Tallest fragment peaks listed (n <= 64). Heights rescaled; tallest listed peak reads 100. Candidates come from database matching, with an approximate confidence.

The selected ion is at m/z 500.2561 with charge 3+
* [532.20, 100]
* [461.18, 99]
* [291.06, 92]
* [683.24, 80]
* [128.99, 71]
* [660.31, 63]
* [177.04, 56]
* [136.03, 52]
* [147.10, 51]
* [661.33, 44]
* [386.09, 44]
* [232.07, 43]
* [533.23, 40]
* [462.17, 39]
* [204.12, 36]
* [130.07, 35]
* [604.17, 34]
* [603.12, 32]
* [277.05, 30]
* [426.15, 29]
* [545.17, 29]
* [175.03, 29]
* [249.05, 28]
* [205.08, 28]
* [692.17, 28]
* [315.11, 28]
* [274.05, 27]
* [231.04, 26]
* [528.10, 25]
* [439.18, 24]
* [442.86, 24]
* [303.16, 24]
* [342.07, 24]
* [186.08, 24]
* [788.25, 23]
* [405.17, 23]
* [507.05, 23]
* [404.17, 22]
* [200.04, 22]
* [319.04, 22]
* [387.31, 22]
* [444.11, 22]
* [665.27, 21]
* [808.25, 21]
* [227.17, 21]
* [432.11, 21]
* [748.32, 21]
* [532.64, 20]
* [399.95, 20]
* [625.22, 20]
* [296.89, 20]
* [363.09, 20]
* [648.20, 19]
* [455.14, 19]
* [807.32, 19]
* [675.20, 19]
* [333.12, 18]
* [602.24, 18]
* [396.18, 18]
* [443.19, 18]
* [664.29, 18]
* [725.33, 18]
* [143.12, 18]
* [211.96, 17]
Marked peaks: y1-H2O at 128.99, y1 at 147.10, b2 at 186.08, y2 at 204.12, b4 2+ at 232.07, y3-NH3 at 274.05, y3 at 291.06, b3-H2O at 315.11, b3 at 333.12, y4 at 404.17, y5-H2O at 443.19, b4-H2O or y5-NH3 at 444.11, y5 at 461.18, y6 at 532.20, b5-H2O at 545.17, y7 at 603.12, b13 2+ or y13-H2O 2+ at 648.20, y8 at 660.31, a6 at 664.29, b6-NH3 at 675.20, b6 at 692.17, y9 at 807.32
Candidates, best first:
1. GKFETEFGAAGLSGK (0.99)
Modified residues: none
Precursor mass error: +0.1 ppm
Explained intensity: 43%
Organism: Trichodesmium erythraeum
Measured neutral mass: 1497.746 Da

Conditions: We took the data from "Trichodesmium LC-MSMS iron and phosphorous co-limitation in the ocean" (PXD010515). Material from Trichodesmium erythraeum IMS101 was analysed. The sample: strain: IMS101. The protein sample was treated with trypsin for digestion. The mass spectrometer was Orbitrap Fusion. The fragment scans are low resolution (about ±0.5 m/z).